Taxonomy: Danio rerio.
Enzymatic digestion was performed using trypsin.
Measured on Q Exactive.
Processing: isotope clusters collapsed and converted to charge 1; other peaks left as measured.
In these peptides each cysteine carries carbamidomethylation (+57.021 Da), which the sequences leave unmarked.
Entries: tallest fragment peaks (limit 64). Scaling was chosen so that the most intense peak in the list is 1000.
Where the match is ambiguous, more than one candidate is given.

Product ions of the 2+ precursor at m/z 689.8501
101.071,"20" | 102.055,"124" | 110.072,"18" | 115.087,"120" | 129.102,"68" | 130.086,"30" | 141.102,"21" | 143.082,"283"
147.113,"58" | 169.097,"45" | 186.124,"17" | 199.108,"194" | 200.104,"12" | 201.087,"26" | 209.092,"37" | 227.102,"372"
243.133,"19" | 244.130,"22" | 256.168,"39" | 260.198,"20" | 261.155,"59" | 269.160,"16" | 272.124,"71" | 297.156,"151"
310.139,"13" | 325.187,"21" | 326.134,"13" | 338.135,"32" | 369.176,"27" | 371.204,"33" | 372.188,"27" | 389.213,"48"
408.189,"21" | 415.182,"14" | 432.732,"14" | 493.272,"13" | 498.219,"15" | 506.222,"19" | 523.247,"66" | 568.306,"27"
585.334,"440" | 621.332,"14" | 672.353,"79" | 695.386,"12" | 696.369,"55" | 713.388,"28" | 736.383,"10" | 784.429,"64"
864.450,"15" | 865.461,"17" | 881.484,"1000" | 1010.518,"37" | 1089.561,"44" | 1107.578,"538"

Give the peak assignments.
y1+ at 147.113; y2+ at 261.155; y3+ at 389.213; y5+ at 585.334; y6+ at 713.388; y7+ at 784.429; y8+ at 881.484; y9+ at 1010.518; y10+ at 1107.578; b2+ at 143.082; b3+ at 272.124; b4+ at 369.176; b5+ at 498.219; y1-H2O+ at 129.102; y1-NH3+ at 130.086; y3-H2O+ at 371.204; y3-NH3+ at 372.188; y5-NH3+ at 568.306; y6-NH3+ at 696.369; y8-NH3+ at 864.450; y8-NH3++ at 432.732; y10-H2O+ at 1089.561; a2+ at 115.087; a3+ at 244.130; internal PA-CO at 141.102; internal PA at 169.097; internal EP-CO at 199.108; internal AQ at 200.104; internal AE at 201.087; internal EP-H2O at 209.092; internal EP at 227.102; internal PAQ at 297.156; internal QPV at 325.187; internal PAQPV at 493.272; internal PEPAQ at 523.247; internal PAQPVQ at 621.332; immonium Q at 101.071; immonium E at 102.055

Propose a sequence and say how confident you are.
- AAEPEPAQPVQNK - high